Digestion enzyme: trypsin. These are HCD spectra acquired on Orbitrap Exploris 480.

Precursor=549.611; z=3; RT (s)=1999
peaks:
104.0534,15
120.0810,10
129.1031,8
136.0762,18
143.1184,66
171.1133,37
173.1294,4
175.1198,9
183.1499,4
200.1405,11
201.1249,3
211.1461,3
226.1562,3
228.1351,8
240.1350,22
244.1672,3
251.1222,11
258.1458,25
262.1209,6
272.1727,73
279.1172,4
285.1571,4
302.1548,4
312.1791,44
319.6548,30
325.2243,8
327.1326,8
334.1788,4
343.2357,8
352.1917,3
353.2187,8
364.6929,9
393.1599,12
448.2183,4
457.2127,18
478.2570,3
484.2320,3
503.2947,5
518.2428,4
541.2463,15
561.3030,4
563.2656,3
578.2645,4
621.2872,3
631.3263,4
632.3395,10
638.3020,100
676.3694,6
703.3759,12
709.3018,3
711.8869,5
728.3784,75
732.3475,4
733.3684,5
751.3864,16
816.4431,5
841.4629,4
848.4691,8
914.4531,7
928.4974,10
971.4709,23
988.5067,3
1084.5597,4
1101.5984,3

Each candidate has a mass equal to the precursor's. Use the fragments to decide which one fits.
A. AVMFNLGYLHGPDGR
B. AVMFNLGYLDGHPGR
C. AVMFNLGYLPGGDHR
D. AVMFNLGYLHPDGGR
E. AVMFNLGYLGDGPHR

C

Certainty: 99%
Marked peaks: {"y(1)+ +R": 175.12, "y(2)+ +H": 312.18, "y(4)+ +GD": 484.23, "y(5)+ +G": 541.25, "y(6)+ +P": 638.30, "y(6)++": 319.65, "y(7)+ +L": 751.39, "y(8)+ +Y": 914.45, "y(9)+ +G": 971.47, "y(10)+ +L": 1084.56, "b(2)+ +AV": 171.11, "b(3)+ +M": 302.15, "b(5)+ +FN": 563.27, "b(7)+ +LG": 733.37, "y(5)-H2O++": 262.12, "a(2)+": 143.12, "internal LP-CO": 183.15, "internal NL-CO": 200.14, "internal LP": 211.15, "internal NL": 228.14, "internal MF-CO": 251.12, "internal MF": 279.12, "internal NLG": 285.16, "internal PGGD": 327.13, "internal LGY": 334.18, "internal MFN": 393.16, "internal NLGY": 448.22, "imm(M)": 104.05, "imm(F)": 120.08, "imm(Y)": 136.08}